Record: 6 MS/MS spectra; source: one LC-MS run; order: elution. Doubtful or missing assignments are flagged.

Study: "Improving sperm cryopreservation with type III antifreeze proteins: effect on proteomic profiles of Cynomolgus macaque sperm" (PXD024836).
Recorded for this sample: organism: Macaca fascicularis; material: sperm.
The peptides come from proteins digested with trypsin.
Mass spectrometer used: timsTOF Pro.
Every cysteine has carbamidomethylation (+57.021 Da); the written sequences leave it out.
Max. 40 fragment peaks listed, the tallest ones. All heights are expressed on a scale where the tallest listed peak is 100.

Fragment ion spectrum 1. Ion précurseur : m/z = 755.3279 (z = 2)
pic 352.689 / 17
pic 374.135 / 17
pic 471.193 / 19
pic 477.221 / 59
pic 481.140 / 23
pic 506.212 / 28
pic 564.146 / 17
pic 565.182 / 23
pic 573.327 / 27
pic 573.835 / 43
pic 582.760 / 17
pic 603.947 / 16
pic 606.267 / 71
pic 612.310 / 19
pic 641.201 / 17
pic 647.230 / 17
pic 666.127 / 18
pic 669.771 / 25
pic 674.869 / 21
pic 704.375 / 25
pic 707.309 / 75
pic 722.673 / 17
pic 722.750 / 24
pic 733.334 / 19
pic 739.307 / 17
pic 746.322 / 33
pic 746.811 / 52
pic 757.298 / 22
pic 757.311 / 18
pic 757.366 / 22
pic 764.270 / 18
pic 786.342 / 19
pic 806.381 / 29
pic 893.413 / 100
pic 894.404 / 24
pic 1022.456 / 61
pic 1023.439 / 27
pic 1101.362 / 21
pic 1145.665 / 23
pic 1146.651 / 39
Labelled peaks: y4 477.221 | y5 +E 606.267 | y6 +T 707.309 | y7 +V 806.381 | y8 +S 893.413 | y9 +E 1022.456 | precursor-H2O++ 746.322 | precursor-NH3++ 746.811
Shortlist:
  TGNSQESVTEQDSK (90%)
Modified residues: none; Theoretical neutral mass: 1508.6591 Da

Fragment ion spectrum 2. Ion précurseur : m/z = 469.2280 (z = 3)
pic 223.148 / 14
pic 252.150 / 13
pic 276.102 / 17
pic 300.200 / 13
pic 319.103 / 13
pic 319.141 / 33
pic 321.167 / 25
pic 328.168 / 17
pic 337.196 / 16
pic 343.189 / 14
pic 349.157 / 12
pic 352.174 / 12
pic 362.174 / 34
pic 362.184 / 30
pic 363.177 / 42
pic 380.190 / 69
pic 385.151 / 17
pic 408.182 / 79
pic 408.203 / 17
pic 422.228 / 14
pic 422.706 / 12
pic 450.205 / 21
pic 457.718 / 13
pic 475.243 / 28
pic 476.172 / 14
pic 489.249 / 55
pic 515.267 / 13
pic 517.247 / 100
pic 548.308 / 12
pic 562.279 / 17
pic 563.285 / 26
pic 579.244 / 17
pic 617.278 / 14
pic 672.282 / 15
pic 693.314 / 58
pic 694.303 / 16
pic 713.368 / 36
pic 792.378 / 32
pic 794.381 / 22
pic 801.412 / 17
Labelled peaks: y5 475.243 | y6 +S 562.279 | y7 +M 693.314 | y8 +V 792.378 | b3 +HIE 380.190 | b4 +H 517.247 | b6 +PV 713.368 | b7++ +M 422.706 | b3-H2O 362.184 | a4 489.249 | internal-PVM 328.168
Shortlist:
  HIEHPVMSGAEAK (99%)
Modified residues: none; Theoretical neutral mass: 1404.6820 Da

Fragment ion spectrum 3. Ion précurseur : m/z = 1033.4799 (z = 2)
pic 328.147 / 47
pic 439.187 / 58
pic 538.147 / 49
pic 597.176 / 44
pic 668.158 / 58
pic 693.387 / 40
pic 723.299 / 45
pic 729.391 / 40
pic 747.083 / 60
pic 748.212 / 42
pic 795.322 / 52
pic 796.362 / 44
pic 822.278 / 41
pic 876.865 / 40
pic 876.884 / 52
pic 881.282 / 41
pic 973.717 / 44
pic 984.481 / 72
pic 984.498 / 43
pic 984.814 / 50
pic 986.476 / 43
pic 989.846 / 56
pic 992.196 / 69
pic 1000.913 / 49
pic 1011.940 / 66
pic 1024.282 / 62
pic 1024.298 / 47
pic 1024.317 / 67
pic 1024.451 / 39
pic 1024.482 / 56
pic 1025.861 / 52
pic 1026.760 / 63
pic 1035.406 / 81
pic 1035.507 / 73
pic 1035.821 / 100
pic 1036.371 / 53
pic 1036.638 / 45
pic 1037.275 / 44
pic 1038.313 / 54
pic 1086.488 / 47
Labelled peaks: y6 729.391 | y9 +GAE 986.476 | b10 796.362 | b6-H2O 439.187 | precursor-H2O++ 1024.482
Shortlist:
  GPSAGSQPGGAAAAGAEQPLSER (60%)
  another sequence or form (40%)

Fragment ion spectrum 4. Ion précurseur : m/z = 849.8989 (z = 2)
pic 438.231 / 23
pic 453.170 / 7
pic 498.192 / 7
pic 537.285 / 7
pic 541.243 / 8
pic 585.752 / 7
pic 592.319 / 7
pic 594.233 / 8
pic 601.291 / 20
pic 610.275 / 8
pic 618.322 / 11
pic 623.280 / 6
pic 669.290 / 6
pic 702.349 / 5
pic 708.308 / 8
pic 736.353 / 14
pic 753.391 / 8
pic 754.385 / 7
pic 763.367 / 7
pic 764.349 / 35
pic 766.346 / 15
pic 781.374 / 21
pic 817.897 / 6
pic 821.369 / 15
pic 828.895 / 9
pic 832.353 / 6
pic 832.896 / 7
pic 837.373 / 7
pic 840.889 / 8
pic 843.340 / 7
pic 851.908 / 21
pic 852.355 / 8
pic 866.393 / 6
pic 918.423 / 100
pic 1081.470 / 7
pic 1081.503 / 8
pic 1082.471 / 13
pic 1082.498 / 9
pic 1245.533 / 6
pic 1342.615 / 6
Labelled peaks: y5 610.275 | y7 +PG 764.349 | y8 +G 821.369 | y9 +P 918.423 | y10 +Y 1081.470 | y10++ 541.243 | y13++ +GNY 708.308 | b6 618.322 | b7 +Y 781.374 | b5-NH3 438.231 | b6-NH3 601.291 | b7-H2O 763.367 | precursor-H2O++ 840.889 | internal-GNYY 498.192
Shortlist:
  GLIGNYYPGPGNYGEK (90%)
Modified residues: none; Theoretical neutral mass: 1697.8049 Da

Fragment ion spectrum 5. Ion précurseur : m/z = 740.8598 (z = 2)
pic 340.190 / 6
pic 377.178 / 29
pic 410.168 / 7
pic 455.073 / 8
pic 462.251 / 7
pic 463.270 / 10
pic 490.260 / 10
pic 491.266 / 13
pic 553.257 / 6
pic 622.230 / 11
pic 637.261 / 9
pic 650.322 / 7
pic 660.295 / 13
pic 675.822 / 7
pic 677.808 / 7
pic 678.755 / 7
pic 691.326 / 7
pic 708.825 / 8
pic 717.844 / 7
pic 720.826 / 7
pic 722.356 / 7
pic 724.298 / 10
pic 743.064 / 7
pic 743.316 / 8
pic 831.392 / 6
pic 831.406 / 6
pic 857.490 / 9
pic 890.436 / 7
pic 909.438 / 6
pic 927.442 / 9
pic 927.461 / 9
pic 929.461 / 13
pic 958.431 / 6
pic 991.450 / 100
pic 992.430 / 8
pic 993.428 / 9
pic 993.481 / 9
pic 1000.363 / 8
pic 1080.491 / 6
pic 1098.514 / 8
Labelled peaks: y5 637.261 | y6 +S 724.298 | y9 +PGI 991.450 | y12++ +YNI 691.326 | b3 +VYN 377.178 | b4 +I 490.260 | y6-CH4SO 660.295
Shortlist:
  VYNIPGISPDM(+15.99)MK (45%)
  VYNIPGISPDMM(+15.99)K (40%)
Positional isomers that this scan does not fully resolve.

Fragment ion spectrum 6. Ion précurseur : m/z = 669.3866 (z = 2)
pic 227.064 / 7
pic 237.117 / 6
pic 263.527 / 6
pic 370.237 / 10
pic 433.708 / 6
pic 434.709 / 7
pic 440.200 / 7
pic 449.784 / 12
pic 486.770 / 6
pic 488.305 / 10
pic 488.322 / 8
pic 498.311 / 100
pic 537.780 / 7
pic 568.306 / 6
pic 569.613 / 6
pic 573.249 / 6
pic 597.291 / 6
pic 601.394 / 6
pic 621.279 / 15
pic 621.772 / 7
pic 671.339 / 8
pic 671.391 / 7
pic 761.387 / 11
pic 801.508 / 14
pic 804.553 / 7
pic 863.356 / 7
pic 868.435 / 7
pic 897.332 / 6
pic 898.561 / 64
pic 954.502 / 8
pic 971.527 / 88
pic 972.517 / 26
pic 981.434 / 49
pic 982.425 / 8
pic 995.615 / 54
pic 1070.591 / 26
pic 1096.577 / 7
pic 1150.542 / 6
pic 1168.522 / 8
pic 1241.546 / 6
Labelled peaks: y4 488.305 | y5 +L 601.394 | y7 +SL 801.508 | y8 +P 898.561 | y8++ 449.784 | y9 +P 995.615 | y9++ 498.311 | b2-NH3 227.064
Shortlist:
  ENVPPSLLLLSR (90%)
Modified residues: none; Theoretical neutral mass: 1336.7715 Da